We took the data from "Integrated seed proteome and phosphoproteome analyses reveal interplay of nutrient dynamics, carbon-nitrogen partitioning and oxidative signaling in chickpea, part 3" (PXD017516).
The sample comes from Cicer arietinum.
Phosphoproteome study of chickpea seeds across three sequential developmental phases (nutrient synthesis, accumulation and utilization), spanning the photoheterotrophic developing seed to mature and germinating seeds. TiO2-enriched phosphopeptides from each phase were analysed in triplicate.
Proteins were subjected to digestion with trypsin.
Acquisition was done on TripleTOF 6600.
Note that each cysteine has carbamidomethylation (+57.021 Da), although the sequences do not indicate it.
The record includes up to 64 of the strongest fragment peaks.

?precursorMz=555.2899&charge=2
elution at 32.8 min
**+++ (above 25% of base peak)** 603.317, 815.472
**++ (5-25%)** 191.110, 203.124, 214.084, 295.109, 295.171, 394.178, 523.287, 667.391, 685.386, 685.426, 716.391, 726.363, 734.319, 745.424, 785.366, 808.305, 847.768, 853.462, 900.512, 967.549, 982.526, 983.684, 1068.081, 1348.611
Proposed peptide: FM[Oxidation]VIPDMLK
How sure: good
Next best: -
Chemical formula: C51H84N10O13S2 | Theoretical neutral mass: 1108.5661 Da | Protein: Small nuclear ribonucleoprotein Sm D3 (LOC101509637, A0A1S2YFD2) | Location: 72-80 | Species: Cicer arietinum | Observed mass: 1108.565 Da | Order not fixed by the main ion series: F1-M2, P5-K9
Matched peaks:
- b2, 295.109
- b3, 394.178
- precursor-CH4SO++, 523.287
- y5, 603.317
- y6, 716.391
- y7, 815.472